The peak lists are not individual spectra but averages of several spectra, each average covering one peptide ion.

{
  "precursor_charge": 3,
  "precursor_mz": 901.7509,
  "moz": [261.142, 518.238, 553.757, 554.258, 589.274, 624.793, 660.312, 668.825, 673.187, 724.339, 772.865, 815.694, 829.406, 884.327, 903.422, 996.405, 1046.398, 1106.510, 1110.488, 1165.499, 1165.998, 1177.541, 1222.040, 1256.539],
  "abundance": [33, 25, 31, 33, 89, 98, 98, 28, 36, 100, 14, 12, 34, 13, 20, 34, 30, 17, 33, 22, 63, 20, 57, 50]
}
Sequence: QQQHEAELAAAAAQPLPDDDDDLIE
Confidence in the match: 0.90
Mods: none
Chemical formula: C113H175N31O46
Monoisotopic mass: 2702.2307 Da
Stretches of unproven order: Q1-A9, P17-D22, I24-E25
Identified fragments: y2 (261.142), b9++ (518.238), b10++ (553.757), b10++ 13C (554.258), b11++ (589.274), b12++ (624.793), b13++ (660.312), int PDDDDD (673.187), b14++ (724.339), b15++ (772.865), b16++ (829.406), y9 (1046.398), b10 (1106.510), b22++ (1165.499), b11 (1177.541), b23++ (1222.040), y11 (1256.539)

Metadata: Sample from Zea mays. Fragmentation was carried out by CID.